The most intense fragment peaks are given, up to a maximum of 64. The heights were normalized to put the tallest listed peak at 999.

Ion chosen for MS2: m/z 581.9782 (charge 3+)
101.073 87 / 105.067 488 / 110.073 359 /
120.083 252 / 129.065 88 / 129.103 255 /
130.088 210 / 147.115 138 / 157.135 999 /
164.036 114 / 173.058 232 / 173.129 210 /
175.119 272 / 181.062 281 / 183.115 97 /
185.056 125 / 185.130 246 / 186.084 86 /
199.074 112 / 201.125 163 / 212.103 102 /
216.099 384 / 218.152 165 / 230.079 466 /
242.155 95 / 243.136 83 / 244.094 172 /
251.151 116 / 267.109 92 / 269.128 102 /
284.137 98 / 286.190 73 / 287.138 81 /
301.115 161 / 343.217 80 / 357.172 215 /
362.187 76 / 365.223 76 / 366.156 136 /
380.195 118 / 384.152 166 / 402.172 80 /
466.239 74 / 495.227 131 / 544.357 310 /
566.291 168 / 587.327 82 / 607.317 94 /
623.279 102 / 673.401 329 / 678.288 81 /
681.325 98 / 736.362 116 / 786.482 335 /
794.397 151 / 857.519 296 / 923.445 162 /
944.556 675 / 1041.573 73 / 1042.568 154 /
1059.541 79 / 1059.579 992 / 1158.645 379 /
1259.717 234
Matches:
- ALDGGATVDSALEQIKR [almost certain]
Molecular formula: C73H126N22O27 | Calculated monoisotopic mass: 1742.9163 Da | Backbone bonds with an ion: 10 of 16 | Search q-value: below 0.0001 | Stretches of unproven order: A1-L2, D3-G4, G5-T7, Q14-K16
Peak identities:
* 129.07 = internal GA
* 157.14 = a2+
* 173.13 = internal TV-CO
* 175.12 = y1+
* 183.12 = internal TV-H2O
* 185.13 = b2+
* 201.13 = internal TV
* 230.08 = internal DGG
* 243.14 = internal LE
* 286.19 = y2-NH3+
* 287.14 = internal GGAT
* 301.12 = internal DGGA
* 357.17 = b4+
* 544.36 = y4+
* 673.40 = y5+
* 786.48 = y6+
* 857.52 = y7+
* 944.56 = y8+
* 1041.57 = y9-H2O+
* 1042.57 = y9-NH3+
* 1059.58 = y9+
* 1158.65 = y10+

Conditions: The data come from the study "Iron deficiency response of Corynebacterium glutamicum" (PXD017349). Sample organism: Corynebacterium glutamicum ATCC 13032. Cells disrupted by bead beating; soluble proteins digested in solution with trypsin; ultrafiltered through a 10 kDa filter; nanoLC-MS/MS shotgun (DDA) and SWATH-MS on a TripleTOF 6600. Sample conditions: strain: ATCC 13032; genotype: wild type; material: cells; medium: glucose minimal medium; time: late exponential phase; treatment: regular iron; dose: 36 µM iron. Proteolysis was carried out with trypsin. Data acquired on TripleTOF 6600.